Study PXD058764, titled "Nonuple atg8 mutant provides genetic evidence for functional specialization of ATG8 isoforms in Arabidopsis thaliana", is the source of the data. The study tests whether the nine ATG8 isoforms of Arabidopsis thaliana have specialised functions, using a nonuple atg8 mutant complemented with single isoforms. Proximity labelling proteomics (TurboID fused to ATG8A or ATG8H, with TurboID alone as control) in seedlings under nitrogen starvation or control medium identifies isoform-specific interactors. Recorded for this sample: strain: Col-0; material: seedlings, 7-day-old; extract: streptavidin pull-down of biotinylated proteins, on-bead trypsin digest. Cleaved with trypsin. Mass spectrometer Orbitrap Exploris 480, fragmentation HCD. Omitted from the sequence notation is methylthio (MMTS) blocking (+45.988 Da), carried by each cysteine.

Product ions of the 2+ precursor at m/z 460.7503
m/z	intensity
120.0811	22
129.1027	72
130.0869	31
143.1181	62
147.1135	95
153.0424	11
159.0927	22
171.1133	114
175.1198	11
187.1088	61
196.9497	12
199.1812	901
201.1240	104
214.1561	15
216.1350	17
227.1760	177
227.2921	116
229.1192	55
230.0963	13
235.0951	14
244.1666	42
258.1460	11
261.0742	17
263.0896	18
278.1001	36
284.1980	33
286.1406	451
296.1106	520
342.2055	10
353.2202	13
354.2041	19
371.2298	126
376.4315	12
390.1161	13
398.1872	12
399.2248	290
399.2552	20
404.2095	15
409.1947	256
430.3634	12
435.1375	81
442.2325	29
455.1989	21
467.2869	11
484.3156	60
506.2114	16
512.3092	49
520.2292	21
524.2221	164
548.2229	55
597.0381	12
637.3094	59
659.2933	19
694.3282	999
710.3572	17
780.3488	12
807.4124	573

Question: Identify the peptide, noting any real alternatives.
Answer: ILGLDICK
Conf.: very high, 99%

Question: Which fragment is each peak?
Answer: 694.33 y6 | 199.18 a2 | 807.41 y7 | 296.11 y2 | 286.14 int(GLD) | 399.22 int(LGLD) | 409.19 y3 | 227.18 b2 | 524.22 y4 | 171.11 int(LG) | 201.12 int(LD-CO) | 147.11 y1 | 129.10 y1-H2O | 143.12 int(LG-CO) | 484.32 a5 | 637.31 y5 | 229.12 int(LD) | 512.31 b5 | 278.10 y2-H2O | 284.20 b3 | 130.09 y1-NH3 | 263.09 int(IC) | 506.21 y4-H2O | 404.21 y7²⁺ | 235.10 int(IC-CO) | 342.21 int(LDI)

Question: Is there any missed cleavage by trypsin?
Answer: None present.

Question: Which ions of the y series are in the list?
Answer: y1, y2, y3, y4, y5, y6 and y7.

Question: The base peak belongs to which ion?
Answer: The signal at m/z 694.3282 is annotated y6: the last 6 residues (GLDICK), charge 1+.

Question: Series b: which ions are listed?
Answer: b2, b3 and b5.